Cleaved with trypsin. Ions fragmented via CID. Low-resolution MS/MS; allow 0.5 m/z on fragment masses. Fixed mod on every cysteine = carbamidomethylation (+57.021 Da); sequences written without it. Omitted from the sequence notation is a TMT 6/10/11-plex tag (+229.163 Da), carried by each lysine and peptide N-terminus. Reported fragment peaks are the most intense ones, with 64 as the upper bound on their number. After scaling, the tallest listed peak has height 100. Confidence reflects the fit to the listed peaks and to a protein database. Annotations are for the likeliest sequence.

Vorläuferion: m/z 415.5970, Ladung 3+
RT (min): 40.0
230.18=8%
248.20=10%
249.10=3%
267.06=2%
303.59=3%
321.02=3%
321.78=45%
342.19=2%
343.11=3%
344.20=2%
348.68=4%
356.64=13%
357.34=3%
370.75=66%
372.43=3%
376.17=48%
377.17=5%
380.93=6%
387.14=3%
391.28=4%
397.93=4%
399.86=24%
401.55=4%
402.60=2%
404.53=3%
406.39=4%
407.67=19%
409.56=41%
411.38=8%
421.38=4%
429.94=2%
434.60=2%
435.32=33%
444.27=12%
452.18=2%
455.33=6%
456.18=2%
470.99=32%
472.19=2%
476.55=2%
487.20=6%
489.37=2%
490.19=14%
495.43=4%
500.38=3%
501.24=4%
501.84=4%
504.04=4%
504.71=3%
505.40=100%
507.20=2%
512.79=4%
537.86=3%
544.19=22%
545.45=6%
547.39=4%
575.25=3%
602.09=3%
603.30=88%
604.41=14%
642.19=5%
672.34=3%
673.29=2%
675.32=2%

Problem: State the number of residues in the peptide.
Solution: 7 residues in total.

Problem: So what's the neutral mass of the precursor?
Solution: From (m/z − 1.00728) × 3 we get 1243.769 Da.

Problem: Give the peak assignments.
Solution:
370.75 → y5²⁺
376.17 → y1
399.86 → b5²⁺
409.56 → prec-H2O³⁺
505.40 → b2
544.19 → y3

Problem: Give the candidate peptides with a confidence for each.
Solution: {"FQPVPAK": "90%"}

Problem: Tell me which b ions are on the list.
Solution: b2 and b5.

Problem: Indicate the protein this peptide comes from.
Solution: [F-actin]-monooxygenase MICAL3 (Mical3, Q8CJ19), residues 1280 to 1286.